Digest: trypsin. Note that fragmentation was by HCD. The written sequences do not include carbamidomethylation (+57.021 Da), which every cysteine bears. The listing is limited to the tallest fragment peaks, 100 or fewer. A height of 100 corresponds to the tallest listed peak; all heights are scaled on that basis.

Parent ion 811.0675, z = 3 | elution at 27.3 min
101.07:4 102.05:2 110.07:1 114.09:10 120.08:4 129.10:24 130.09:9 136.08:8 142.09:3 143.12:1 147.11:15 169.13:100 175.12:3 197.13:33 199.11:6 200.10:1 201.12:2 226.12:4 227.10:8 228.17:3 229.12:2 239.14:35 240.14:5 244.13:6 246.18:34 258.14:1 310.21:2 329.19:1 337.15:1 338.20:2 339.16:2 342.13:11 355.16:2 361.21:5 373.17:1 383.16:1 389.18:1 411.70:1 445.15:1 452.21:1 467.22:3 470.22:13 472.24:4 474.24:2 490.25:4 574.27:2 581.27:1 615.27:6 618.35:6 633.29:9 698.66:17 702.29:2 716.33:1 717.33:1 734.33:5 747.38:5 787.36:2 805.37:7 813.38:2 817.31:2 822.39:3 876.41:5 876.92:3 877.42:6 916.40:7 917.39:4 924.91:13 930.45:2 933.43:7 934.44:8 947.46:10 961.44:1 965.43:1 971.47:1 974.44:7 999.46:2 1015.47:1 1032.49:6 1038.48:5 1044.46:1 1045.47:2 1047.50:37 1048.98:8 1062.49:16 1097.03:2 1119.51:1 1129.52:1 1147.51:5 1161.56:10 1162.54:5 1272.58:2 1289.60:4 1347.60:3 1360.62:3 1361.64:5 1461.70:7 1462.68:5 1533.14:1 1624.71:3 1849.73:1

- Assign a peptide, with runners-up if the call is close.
    [Acetyl]-VPVPEDKYTAQVDAEEKEDVK (secure, 99%)

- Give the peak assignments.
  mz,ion
101.07,immonium Q
102.05,immonium E
114.09,a1+
129.10,y1-H2O+
130.09,y1-NH3+
136.08,immonium Y
142.09,b1+
147.11,y1+
228.17,y2-H2O+
239.14,b2+
246.18,y2+
310.21,a3+
338.20,b3+
342.13,int(PED)
355.16,int(EDK-H2O)
361.21,y3+
373.17,int(EDK)
445.15,int(DAEE)
470.22,int(PEDK)
472.24,y4-H2O+
474.24,y8++
490.25,y4+
581.27,y10++
618.35,y5+
633.29,int(PEDKY)
698.66,y18+++
734.33,int(PEDKYT)
747.38,y6+
876.92,y15++
877.42,y15++ isotope
930.45,y8-NH3+
934.44,y16++
947.46,y8+
971.47,b17++
1038.48,y18-H2O++
1045.47,y9-NH3+
1047.50,y18++
1062.49,y9+
1097.03,y19++
1161.56,y10+
1272.58,y11-NH3+
1289.60,y11+
1461.70,y13+